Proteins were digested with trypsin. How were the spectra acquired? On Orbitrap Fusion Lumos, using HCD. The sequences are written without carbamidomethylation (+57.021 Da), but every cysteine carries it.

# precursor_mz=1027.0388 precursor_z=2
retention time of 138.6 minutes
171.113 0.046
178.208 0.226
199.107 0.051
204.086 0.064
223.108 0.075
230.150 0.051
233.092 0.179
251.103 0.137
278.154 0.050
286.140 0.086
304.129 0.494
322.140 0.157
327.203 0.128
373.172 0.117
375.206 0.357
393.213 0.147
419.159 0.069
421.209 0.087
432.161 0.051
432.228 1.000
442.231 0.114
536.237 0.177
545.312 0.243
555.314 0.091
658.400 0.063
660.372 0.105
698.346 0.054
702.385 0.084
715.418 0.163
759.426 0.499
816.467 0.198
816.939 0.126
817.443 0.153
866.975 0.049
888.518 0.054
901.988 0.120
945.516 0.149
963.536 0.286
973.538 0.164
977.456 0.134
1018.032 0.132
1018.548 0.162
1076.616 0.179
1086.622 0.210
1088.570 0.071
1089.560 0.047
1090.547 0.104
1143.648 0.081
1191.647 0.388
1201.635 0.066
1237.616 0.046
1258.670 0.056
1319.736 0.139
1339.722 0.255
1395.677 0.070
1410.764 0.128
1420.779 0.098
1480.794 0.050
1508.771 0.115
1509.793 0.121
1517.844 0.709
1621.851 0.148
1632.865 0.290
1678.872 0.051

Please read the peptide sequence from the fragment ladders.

For precursor m/z 1027.0388 and charge 2+: neutral mass 2052.063 Da.

For the y series, read from the C-terminus and start from water plus a proton (19.018):
y2 278.154: +259.136 = possibly K + M (order not shown)
y3 375.206: +97.052 = P
y4 432.228: +57.022 = G
y5 545.312: +113.084 = L/I
y6 658.400: +113.088 = L/I
y7 715.418: +57.018 = G
y8 816.467: +101.049 = T
y9 963.536: +147.069 = F
y10 1076.616: +113.080 = L/I
y11 1191.647: +115.031 = D
y12 1319.736: +128.089 = K
y13 1420.779: +101.043 = T
y14 1517.844: +97.065 = P
y15 1632.865: +115.021 = D
Difference between MH+ and the last y ion: 420.21 = an unresolved gap

b ladder as read from the N-terminus, with a proton (1.007) as the base:
b2 251.103: +250.096 = possibly S + Y (order not shown)
b3 322.140: +71.037 = A
b4 421.209: +99.069 = V
b5 536.237: +115.028 = D
b 977.456: +441.219 = an unresolved gap
b 1090.547: +113.091 = L/I
b 1237.616: +147.069 = F
b 1395.677: +158.061 = possibly A + S, or G + T (order not shown)
b 1508.771: +113.094 = L/I
b 1621.851: +113.080 = L/I
b 1678.872: +57.021 = G
Taking water and the last b ion from MH+ leaves 356.19 = an unresolved gap

Putting the steps together: [gap 250.096]AVDPTKDLFTGLLGP[gap 259.136]. This is not a full sequence. I and L are not distinguished.

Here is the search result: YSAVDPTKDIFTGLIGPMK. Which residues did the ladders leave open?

250.096: YS, 250.095 by calculation
259.136: MK, 259.135 by calculation
Calculated mass 2052.060 Da; observed 2052.063 Da.

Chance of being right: 0.99
Ion assignments: internal AV at 171.113, internal PT at 199.107, a2 at 223.108, internal TK at 230.150, b2-H2O at 233.092, b2 at 251.103, y2 at 278.154, internal AVD at 286.140, b3-H2O at 304.129, b3 at 322.140, internal PTK at 327.203, internal SAVD at 373.172, y3 at 375.206, a4 at 393.213, b4 at 421.209, y4 at 432.228, internal DPTK at 442.231, b5 at 536.237, y5 at 545.312, internal PTKDI at 555.314, y6 at 658.400, y12++ at 660.372, b13++ at 698.346, y13-NH3++ at 702.385, y7 at 715.418, y14++ at 759.426, y8 at 816.467, y15++ at 816.939, y15++ isotope at 817.443, y17++ at 901.988, y18++ at 945.516, y9 at 963.536, b9 at 977.456, prec-H2O++ at 1018.032, y10 at 1076.616, b10 at 1090.547, y11 at 1191.647, b11 at 1237.616, y12 at 1319.736, b13 at 1395.677, y13 at 1420.779, b14 at 1508.771, y14 at 1517.844, b15 at 1621.851, y15 at 1632.865, b16 at 1678.872